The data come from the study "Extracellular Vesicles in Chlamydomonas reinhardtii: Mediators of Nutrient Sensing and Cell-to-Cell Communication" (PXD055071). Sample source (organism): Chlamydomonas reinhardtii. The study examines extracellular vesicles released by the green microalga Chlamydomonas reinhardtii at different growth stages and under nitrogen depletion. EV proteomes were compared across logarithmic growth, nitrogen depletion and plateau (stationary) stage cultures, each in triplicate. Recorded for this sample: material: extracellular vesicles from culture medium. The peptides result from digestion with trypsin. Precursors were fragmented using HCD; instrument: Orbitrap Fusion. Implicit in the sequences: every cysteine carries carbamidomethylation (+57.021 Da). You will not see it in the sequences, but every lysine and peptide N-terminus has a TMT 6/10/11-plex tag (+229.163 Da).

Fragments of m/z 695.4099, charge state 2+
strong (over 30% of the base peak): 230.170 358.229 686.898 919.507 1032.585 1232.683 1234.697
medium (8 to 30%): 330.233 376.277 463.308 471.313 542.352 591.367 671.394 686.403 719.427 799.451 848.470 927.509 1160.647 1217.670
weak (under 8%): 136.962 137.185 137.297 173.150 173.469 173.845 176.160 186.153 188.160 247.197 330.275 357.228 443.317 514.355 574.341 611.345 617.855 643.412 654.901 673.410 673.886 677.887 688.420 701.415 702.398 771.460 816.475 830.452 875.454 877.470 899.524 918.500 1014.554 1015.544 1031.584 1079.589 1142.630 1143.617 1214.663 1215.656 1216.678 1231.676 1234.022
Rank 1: QLAEQQSK
Conf.: confident, 99%
Modifications: only the fixed ones
Chemical formula: C54[13C]8H106N14[15N]2O19
Matched intensity: 59%
Backbone bonds with an ion: 7 of 7
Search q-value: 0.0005
Order taken from the database: none
Peaks accounted for:
1032.585 → y7
230.170 → cleaved tag
358.229 → b1
919.507 → y6
686.898 → p-17^2+
471.313 → b2
671.394 → b4
848.470 → y5
719.427 → y4
542.352 → b3
463.308 → y2
799.451 → b5
927.509 → b6
591.367 → y3
686.403 → p-18^2+
376.277 → y1
330.233 → a1
443.317 → a2
702.398 → y4-17
771.460 → a5
514.355 → a3
574.341 → y3-17
830.452 → y5-18
701.415 → y4-18